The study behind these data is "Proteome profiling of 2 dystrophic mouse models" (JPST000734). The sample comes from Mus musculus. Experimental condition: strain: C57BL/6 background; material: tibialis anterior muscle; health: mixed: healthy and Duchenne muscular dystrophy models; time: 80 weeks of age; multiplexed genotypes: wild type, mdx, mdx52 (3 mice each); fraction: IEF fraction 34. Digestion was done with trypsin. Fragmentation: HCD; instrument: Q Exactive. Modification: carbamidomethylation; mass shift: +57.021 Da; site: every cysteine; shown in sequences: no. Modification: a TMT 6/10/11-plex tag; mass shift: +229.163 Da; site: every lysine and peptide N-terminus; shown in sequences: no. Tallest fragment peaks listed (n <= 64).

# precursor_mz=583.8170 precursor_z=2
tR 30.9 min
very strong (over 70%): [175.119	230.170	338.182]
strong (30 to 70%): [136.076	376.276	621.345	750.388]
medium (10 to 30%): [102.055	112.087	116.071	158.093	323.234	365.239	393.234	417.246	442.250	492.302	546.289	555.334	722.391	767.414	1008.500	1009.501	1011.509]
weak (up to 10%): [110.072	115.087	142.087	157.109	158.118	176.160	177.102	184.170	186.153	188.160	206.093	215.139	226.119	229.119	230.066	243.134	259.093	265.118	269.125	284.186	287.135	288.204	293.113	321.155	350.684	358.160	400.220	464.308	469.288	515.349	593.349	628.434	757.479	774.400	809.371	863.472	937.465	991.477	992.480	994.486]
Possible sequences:
- YVEEIER (99%)
Mass error: +1.1 ppm
Matched intensity: 54%
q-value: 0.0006
From protein: KN motif and ankyrin repeat domain-containing protein 3 (Kank3, Q9Z1P7)
Protein positions: 50-56
Species: Mus musculus
Neutral mass: 1165.619 Da
Order not shown by the fragments: none
Ion assignments:
E immonium 102.06
R-NH3 immonium 112.09
Y immonium 136.08
y1-H2O+ 157.11
y1-NH3+ 158.09
y1+ 175.12
whole tag 230.17
y2-NH3+ 287.14
int VEE 358.16
a1+ 365.24
b1+ 393.23
y3-NH3+ 400.22
y3+ 417.25
a2+ 464.31
b2+ 492.30
y4+ 546.29
a3+ 593.35
b3+ 621.35
a4+ 722.39
b4+ 750.39
y6+ 774.40
b5+ 863.47